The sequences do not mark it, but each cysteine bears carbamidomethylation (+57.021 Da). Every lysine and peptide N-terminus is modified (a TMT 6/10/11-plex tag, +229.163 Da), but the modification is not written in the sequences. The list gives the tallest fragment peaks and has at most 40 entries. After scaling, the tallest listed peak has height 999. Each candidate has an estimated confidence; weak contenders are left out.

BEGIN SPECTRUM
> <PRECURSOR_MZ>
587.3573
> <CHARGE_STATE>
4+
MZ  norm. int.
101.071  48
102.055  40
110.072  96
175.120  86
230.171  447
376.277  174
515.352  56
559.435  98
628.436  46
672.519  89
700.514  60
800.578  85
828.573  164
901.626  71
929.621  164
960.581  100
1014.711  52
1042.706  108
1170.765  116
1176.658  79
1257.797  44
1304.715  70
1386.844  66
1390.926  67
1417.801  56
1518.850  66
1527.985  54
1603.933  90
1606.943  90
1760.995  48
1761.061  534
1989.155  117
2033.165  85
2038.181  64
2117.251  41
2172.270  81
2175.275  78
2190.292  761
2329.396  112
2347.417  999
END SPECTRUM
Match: KLQTLQSENSNLRK
Confidence in the match: 99%
Modifications: only the fixed ones
Molecular formula: C93[13C]12H183N26[15N]3O30
Monoisotopic mass: 2345.3999 Da
Precursor mass error: +0.1 ppm
Matched intensity: 40%
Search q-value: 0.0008
Protein: ARF GTPase-activating protein GIT2 (GIT2, Q14161)
Protein's organism: Homo sapiens
Residues whose order the peaks leave open: K1-L2, N9-R13
Matched peaks: 230.171 = cleaved tag; 376.277 = y1; 929.621 = b4; 828.573 = b3; 1170.765 = b6; 1042.706 = b5; 960.581 = y6; 559.435 = a1; 672.519 = a2; 800.578 = a3; 1176.658 = y8; 901.626 = a4; 1304.715 = y9; 1518.850 = y11; 1386.844 = b8; 700.514 = b2; 515.352 = y2-NH3; 1417.801 = y10; 1014.711 = a5; 101.071 = imm(Q); 628.436 = y3-NH3; 1257.797 = b7; 102.055 = imm(E)

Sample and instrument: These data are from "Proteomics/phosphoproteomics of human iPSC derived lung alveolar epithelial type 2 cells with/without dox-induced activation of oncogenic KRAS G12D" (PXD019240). Organism of origin: Homo sapiens. The sample: strain: iPSC line with NKX2-1 GFP and SFTPC tdTomato reporters; material: iPSC-derived alveolar epithelial type 2 cells; genotype: doxycycline-inducible KRAS G12D in AAVS1; extract: whole proteome; tmt mix: doxycycline vs vehicle. Digested with trypsin. Which instrument? Q Exactive HF-X. Multiply charged fragments may be listed at their singly charged m/z, since the data were charge-deconvoluted.